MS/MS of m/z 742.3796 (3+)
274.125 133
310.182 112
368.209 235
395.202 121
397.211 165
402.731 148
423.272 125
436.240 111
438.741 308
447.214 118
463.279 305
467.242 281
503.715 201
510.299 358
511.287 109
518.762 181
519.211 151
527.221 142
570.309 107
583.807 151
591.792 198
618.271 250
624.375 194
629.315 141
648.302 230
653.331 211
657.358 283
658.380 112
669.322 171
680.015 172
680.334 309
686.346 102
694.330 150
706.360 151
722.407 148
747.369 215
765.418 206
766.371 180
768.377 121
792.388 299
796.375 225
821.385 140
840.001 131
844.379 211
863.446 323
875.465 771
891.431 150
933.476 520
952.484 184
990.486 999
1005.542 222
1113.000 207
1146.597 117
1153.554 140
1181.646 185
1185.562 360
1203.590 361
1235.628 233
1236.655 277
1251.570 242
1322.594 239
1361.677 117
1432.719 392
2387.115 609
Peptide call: GTHVDLGLASANVDFAFSLYK (0.99)
Share of listed intensity explained: 35% | Bonds covered: 10 of 20 | Protein: Alpha-1-antichymotrypsin (SERPINA3, P01011) | Protein positions: 42-62 | Taxon: Homo sapiens | Measured neutral mass: 2224.117 Da | Stretches of unproven order: G1-V4, D5-G7, S10-A11, N12-V13, F15-A16, S18-L19, Y20-K21
Assignments:
274.125 133 unassigned
310.182 112 y2+
368.209 235 unassigned
395.202 121 b4+
397.211 165 b8++
402.731 148 unassigned
423.272 125 unassigned
436.240 111 unassigned
438.741 308 unassigned
447.214 118 unassigned
463.279 305 unassigned
467.242 281 b10-H2O++
503.715 201 unassigned
510.299 358 y4+
511.287 109 unassigned
518.762 181 unassigned
519.211 151 unassigned
527.221 142 unassigned
570.309 107 unassigned
583.807 151 unassigned
591.792 198 unassigned
618.271 250 unassigned
624.375 194 unassigned
629.315 141 y11-NH3++
648.302 230 unassigned
653.331 211 unassigned
657.358 283 y5+
658.380 112 unassigned
669.322 171 unassigned
680.015 172 unassigned
680.334 309 b7+
686.346 102 unassigned
694.330 150 unassigned
706.360 151 unassigned
722.407 148 unassigned
747.369 215 unassigned
765.418 206 unassigned
766.371 180 unassigned
768.377 121 unassigned
792.388 299 unassigned
796.375 225 unassigned
821.385 140 unassigned
840.001 131 unassigned
844.379 211 unassigned
863.446 323 unassigned
875.465 771 y7+
891.431 150 unassigned
933.476 520 b10-H2O+
952.484 184 unassigned
990.486 999 y8+
1005.542 222 unassigned
1113.000 207 unassigned
1146.597 117 unassigned
1153.554 140 unassigned
1181.646 185 unassigned
1185.562 360 unassigned
1203.590 361 y10+
1235.628 233 b13+
1236.655 277 unassigned
1251.570 242 unassigned
1322.594 239 unassigned
1361.677 117 y12+
1432.719 392 y13+
2387.115 609 unassigned

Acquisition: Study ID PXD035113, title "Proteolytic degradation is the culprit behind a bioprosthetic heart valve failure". Species of origin: Homo sapiens. The enzyme used for digestion was trypsin. Spectra from maXis.